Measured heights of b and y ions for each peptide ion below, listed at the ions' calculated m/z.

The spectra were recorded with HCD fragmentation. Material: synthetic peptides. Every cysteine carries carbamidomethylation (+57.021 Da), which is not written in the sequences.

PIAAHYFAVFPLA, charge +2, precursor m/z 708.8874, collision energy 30
203.139 : 11 y2
211.144 : 58 b2
282.181 : 9 b3
300.192 : 100 y3
327.174 : 3 b6²⁺
353.218 : 3 b4
400.708 : 4 b7²⁺
436.227 : 14 b8²⁺
447.260 : 18 y4
485.761 : 10 b9²⁺
490.277 : 11 b5
559.295 : 4 b10²⁺
607.821 : 4 b11²⁺
653.341 : 15 b6
664.364 : 1 b12²⁺
800.409 : 16 b7
871.446 : 28 b8
970.515 : 52 b9
1117.583 : 40 b10

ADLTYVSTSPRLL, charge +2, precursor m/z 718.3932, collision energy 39
187.071 : 17 b2
245.186 : 2 y2
300.155 : 14 b3
401.203 : 16 b4
401.287 : 2 y3
498.340 : 28 y4
564.266 : 3 b5
585.372 : 20 y5
686.420 : 23 y6
773.452 : 100 y7
872.520 : 74 y8
1035.583 : 48 y9
1136.631 : 17 y10
1249.715 : 2 y11

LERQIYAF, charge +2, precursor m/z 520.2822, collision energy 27
166.086 : 100 y1
237.123 : 62 y2
243.134 : 3 b2
264.150 : 1 b4²⁺
320.692 : 7 b5²⁺
399.235 : 5 b3
400.187 : 6 y3
402.224 : 11 b6²⁺
437.743 : 7 b7²⁺
527.294 : 11 b4
640.378 : 48 b5
797.430 : 6 y6
803.441 : 71 b6
874.478 : 63 b7
926.473 : 2 y7

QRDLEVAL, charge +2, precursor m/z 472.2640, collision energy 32
132.102 : 47 y1
203.139 : 29 y2
285.167 : 2 b2
302.207 : 2 y3
321.664 : 5 b5²⁺
371.198 : 2 b6²⁺
400.194 : 3 b3
513.278 : 6 b4
642.321 : 100 b5
741.389 : 51 b6
812.426 : 26 b7

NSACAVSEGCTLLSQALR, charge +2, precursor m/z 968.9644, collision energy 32
175.119 : 7 y1
202.082 : 16 b2
273.119 : 14 b3
288.203 : 4 y2
359.240 : 6 y3
433.150 : 7 b4
487.299 : 5 y4
504.187 : 10 b5
574.331 : 21 y5
603.255 : 4 b6
687.415 : 11 y6
690.288 : 1 b7
800.499 : 5 y7
901.547 : 11 y8
1061.577 : 10 y9
1118.599 : 47 y10
1247.641 : 23 y11
1334.673 : 100 y12
1433.742 : 33 y13
1504.779 : 20 y14
1664.809 : 11 y15

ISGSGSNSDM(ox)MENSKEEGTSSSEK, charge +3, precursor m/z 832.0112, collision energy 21
201.123 : 50 b2
1003.402 : 25 y18²⁺
1075.428 : 50 y20²⁺
1147.455 : 100 y22²⁺
1190.971 : 75 y23²⁺